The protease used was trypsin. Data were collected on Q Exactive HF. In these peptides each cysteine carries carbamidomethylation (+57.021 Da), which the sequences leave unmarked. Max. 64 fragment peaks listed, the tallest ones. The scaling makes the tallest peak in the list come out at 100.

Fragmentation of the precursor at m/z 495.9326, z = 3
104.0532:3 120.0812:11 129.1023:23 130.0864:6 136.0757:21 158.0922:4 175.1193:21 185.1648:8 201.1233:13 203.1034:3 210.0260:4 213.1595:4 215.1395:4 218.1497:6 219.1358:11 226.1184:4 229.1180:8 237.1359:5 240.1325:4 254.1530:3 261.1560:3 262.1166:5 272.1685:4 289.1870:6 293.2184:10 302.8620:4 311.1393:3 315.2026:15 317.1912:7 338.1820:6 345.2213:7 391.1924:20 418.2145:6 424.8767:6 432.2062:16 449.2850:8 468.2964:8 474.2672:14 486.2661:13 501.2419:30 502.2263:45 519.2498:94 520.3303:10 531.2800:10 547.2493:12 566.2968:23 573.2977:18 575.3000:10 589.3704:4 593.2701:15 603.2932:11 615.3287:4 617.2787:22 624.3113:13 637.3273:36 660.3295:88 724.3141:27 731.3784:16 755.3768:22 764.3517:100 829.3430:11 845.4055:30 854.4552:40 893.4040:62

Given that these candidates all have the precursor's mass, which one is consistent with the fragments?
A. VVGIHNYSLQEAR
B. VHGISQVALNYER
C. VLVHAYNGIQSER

VLVHAYNGIQSER, listed as C.

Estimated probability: 0.99
Peaks accounted for: 136.0757 Imm-Y, 158.0922 y1-NH3, 175.1193 y1, 185.1648 a2, 213.1595 b2, 391.1924 y3, 449.2850 b4, 501.2419 y4-H2O, 502.2263 y4-NH3, 519.2498 y4, 520.3303 b5, 637.3273 y11++, 854.4552 b8